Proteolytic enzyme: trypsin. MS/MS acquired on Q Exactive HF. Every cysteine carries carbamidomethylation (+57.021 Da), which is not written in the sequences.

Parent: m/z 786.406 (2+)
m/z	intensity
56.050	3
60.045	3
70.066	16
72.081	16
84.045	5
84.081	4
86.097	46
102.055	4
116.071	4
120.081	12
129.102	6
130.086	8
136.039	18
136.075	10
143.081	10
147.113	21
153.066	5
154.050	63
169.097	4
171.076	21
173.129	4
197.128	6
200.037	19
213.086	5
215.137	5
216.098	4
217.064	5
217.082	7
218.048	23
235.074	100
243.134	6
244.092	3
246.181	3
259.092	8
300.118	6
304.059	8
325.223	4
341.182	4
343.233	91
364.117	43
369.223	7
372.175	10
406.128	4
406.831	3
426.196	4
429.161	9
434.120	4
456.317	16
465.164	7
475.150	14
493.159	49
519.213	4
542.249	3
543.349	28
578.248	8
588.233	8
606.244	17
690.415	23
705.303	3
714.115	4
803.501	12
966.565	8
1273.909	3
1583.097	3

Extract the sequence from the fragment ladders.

Precursor record: m/z 786.406 | charge 2+ | neutral mass 1570.797 Da.

y ladder, starting at 19.018 for water plus a proton, read from the C-terminus:
y1 147.113: +128.095 = K
y2 246.181: +99.068 = V
y3 343.233: +97.052 = P
y4 456.317: +113.084 = L/I
y5 543.349: +87.032 = S
y6 690.415: +147.066 = F
y7 803.501: +113.086 = L/I
y8 966.565: +163.064 = Y
From the last y ion up to MH+: 605.24 = unidentified residues

The b-ion series, read from the N-terminus, with a start of 1.007 (one proton):
b2 235.074: +234.067 = a gap that could be M(+15.99) + S
b3 364.117: +129.043 = E
b4 493.159: +129.042 = E
b5 606.244: +113.085 = L/I

Reading, N- to C-terminus: <234.067>EELYLFSLPVK (unresolved stretches are given as masses). L is written for L/I.

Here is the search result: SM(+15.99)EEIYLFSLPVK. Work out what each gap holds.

The gap of 234.067 is SM(+15.99), calculated 234.067.
The whole peptide comes to 1570.795 Da, against 1570.797 measured.

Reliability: 0.99
Identified fragments: {"y1": 147.11, "y2": 246.18, "y3": 343.23, "y4": 456.32, "y5": 543.35, "y6": 690.42, "y7": 803.50, "y8": 966.57, "b2": 235.07, "b3": 364.12, "b4": 493.16, "b5": 606.24, "y1-H2O": 129.10, "y1-NH3": 130.09, "y3-H2O": 325.22, "b2-CH4SO": 171.08, "b2-H2O": 217.06, "b3-CH4SO": 300.12, "b4-CH4SO": 429.16, "b4-H2O": 475.15, "b5-CH4SO": 542.25, "b5-H2O": 588.23, "a1": 60.05, "a4": 465.16, "a5": 578.25, "int(PV)": 197.13, "int(EI-CO)": 215.14, "int(EI)": 243.13, "int(EE)": 259.09, "int(EEI)": 372.18, "int(M(+15.99)EE)": 406.13, "int(M(+15.99)EEI)": 519.21, "Imm-P": 70.07, "Imm-V": 72.08, "Imm-E-H2O": 84.05, "Imm-K-NH3": 84.08, "Imm-L/I": 86.10, "Imm-E": 102.06, "Imm-F": 120.08, "Imm-Y": 136.08}